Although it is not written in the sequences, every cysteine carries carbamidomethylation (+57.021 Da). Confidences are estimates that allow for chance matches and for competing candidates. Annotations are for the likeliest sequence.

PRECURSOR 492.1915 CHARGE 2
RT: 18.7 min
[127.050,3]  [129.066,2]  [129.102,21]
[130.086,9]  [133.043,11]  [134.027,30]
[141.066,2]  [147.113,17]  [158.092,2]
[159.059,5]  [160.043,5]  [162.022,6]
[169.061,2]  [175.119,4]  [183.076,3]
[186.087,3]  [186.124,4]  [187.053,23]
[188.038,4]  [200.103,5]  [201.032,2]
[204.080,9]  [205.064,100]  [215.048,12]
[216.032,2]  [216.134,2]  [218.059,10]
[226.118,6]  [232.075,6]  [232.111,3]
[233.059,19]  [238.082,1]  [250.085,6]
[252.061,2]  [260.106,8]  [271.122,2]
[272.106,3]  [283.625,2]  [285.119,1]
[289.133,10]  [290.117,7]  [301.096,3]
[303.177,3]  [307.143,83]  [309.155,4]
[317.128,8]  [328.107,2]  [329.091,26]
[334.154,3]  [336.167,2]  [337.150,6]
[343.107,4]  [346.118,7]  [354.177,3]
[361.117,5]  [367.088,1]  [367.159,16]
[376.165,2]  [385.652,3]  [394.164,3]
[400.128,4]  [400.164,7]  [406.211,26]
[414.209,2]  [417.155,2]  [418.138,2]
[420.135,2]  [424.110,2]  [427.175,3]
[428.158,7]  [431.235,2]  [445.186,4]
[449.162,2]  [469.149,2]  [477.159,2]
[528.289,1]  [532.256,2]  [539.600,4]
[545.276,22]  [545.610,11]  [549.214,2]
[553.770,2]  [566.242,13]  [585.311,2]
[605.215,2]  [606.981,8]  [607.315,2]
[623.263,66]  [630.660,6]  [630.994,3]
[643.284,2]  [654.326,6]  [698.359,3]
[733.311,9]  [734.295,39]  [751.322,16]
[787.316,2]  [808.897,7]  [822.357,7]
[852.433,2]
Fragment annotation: 129.10 y1-H2O | 130.09 y1-NH3 | 133.04 a1 | 147.11 y1 | 204.08 a2 | 232.08 b2 | 283.63 y4²⁺ | 289.13 y2-H2O | 290.12 y2-NH3 | 307.14 y2 | 317.13 internal GCV | 343.11 b3-NH3 | 346.12 internal QGC | 376.17 y6²⁺ | 400.13 b4-NH3 | 406.21 y3 | 417.16 b4 | 420.14 internal CVC | 445.19 internal QGCV | 477.16 internal GCVC | 549.21 y4-NH3 | 566.24 y4 | 623.26 y5 | 734.30 y6-NH3 | 751.32 y6 | 822.36 y7
Peptide candidates:
1. CAQGCVCK with an M+1 precursor (prob. 90%)
Modifications: only the fixed ones
Molecular formula: C36H63N13O13S3
Calculated monoisotopic mass: 981.3830 Da
Explained intensity: 44%
Bond coverage: 7 of 7
Precursor neutral mass: 982.368 Da (M+1 peak)

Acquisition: Species: Homo sapiens. Experimental condition: clinical group: histologically normal; time: fetal; material: liver; extract: basic reversed-phase peptide fractionation; method: basic reversed-phase fractionation, LTQ Orbitrap Elite; fraction: 20. Protease for the digest: trypsin. The experiment used HCD for fragmentation.